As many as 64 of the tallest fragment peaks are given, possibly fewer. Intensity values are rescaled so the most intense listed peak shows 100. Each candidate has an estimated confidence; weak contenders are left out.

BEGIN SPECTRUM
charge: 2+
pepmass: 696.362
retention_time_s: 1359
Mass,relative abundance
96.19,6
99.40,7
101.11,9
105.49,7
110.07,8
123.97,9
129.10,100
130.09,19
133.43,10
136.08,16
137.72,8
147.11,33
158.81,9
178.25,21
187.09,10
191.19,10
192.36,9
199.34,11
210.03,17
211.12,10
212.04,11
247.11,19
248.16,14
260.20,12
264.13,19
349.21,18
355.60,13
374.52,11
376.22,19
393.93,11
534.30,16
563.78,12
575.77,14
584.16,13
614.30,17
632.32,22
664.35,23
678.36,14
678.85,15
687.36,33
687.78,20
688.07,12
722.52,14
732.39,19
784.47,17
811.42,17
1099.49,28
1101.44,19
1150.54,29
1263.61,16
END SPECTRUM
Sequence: KIDSHFSVETTK - very high
Modifications: none; Theoretical neutral mass: 1390.7092 Da; Share of listed intensity explained: 45%; Backbone bonds with an ion: 7 of 11; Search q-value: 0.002; Observed mass: 1390.709 Da; Cleavage: one end was not made by the enzyme; Order taken from the database: D3-H5, S7-E9
Peak assignments: 147.11 y1 | 248.16 y2 | 349.21 y3 | 664.35 y6 | 811.42 y7 | 1150.54 y10 | 575.77 y10++ | 1263.61 y11 | 632.32 y11++ | 129.10 y1-H2O | 130.09 y1-NH3 | 563.78 b10-H2O++ | 614.30 b11-H2O++ | 101.11 a1 | 687.36 parent-H2O++ | 110.07 immonium H

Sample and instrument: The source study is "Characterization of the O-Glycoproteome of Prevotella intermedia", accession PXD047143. The sample derives from Prevotella intermedia ATCC 25611 = DSM 20706. Sample conditions: strain: ATCC 25611. The peptides come from proteins digested with trypsin. Instrument for these spectra: Orbitrap Fusion Lumos.